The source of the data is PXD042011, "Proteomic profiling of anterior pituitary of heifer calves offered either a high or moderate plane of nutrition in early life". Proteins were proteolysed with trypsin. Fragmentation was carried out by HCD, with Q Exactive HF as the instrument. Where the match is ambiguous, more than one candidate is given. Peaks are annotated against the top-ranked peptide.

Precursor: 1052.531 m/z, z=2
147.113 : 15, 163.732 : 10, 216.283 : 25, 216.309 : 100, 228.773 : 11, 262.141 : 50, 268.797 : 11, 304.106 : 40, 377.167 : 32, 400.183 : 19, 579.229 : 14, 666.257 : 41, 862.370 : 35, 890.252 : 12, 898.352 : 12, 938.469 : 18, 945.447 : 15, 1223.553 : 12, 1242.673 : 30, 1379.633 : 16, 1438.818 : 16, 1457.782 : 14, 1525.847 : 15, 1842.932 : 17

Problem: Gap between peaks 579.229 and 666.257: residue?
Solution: A difference of 87.028 is observed; it matches serine (S), residue mass 87.032.

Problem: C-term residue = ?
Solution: Lysine [K].

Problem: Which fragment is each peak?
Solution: 147.113 y1; 262.141 y2; 377.167 y3; 579.229 y5; 666.257 y6; 862.370 y8; 1223.553 y11; 1379.633 y12; 938.469 y17++; 400.183 b4; 1242.673 b11; 1438.818 b13; 1525.847 b14; 1842.932 b17

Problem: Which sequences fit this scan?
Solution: IDGNLVIRPYTPVSSDDDK
Estimated probability: 99%
Alternative assignments: nothing close